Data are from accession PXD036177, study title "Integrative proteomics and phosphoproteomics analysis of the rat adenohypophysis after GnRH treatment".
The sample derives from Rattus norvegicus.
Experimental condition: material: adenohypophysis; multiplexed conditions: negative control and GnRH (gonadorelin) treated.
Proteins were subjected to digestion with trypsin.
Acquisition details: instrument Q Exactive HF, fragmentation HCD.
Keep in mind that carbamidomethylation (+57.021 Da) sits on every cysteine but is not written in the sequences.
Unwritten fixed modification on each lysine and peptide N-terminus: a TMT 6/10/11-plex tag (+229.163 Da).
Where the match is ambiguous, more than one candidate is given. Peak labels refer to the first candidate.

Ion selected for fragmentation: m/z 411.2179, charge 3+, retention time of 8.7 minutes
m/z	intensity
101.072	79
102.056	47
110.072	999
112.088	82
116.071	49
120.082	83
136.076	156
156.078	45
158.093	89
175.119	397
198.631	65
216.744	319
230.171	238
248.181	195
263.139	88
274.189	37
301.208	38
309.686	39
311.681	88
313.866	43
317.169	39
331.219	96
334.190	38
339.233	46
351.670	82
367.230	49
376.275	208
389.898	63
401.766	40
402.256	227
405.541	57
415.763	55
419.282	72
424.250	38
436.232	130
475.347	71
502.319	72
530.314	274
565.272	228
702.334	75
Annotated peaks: 175.119 = y1, 436.232 = y3, 565.272 = y4, 702.334 = y5, 351.670 = y5 2+, 331.219 = b1, 402.256 = b2, 530.314 = b3, 334.190 = b4 2+, 158.093 = y1-NH3, 502.319 = a3, 405.541 = precursor-NH3 3+, 101.072 = immonium Q, 102.056 = immonium E, 110.072 = immonium H, 112.088 = immonium R-NH3, 120.082 = immonium F, 230.171 = intact tag
Best hit: TAQHENFR, probability 99%
Formula: C50[13C]4H83N16[15N]O16
Theoretical neutral mass: 1230.6308 Da
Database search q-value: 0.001
Protein match: Ubiquitin carboxyl-terminal hydrolase isozyme L1 (Uchl1, Q00981)
Position in protein: 56-63
Organism: Rattus norvegicus
Precursor neutral mass: 1230.632 Da
Order not shown by the fragments: N6-F7